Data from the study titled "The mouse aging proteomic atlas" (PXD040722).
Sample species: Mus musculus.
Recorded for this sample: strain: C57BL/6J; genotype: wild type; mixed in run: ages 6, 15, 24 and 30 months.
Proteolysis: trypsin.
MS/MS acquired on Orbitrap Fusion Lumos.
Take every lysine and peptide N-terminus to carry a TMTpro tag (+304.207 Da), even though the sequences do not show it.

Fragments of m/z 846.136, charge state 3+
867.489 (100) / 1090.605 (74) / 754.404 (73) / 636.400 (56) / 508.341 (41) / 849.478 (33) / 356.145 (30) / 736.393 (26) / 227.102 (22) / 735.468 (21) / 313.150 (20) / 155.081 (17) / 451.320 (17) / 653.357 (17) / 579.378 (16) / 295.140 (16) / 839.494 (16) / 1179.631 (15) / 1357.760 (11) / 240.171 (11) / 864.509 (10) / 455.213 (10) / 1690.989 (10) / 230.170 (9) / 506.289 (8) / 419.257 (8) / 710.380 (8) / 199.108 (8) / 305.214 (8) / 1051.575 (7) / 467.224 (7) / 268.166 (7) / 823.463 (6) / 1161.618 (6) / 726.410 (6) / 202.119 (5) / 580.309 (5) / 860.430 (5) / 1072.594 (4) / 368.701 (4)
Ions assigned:
- 451.320: y1
- 508.341: y2
- 579.378: y3
- 636.400: y4
- 735.468: y5
- 864.509: y6
- 1090.605: y8
- 1357.760: y11
- 419.257: b1
- 506.289: b2
- 653.357: b3
- 754.404: b4
- 867.489: b5
- 1051.575: b7
- 1179.631: b8
- 1072.594: y8-H2O
- 736.393: b4-H2O
- 849.478: b5-H2O
- 1161.618: b8-H2O
- 726.410: a4
- 839.494: a5
- 155.081: internal PG
- 199.108: internal PE-CO
- 227.102: internal PE
- 268.166: internal PGI
- 295.140: internal PSQ-H2O
- 313.150: internal PSQ
- 356.145: internal PEE
- 455.213: internal PEEV
- 467.224: internal PSQPG
- 580.309: internal PSQPGI
- 305.214: cleaved tag
Possible identities:
  NSFTIPSQPGIPEEVGAGK, probability 99%
Modifications: only the fixed ones
Formula: C101[13C]14H184N24[15N]4O35
Theoretical neutral mass: 2535.3830 Da
From protein: Titin (Ttn, A2ASS6)
Position in protein: 31024-31042
Measured neutral mass: 2535.386 Da
Order not fixed by the main ion series: P6-S7, P9-I11, P12-E13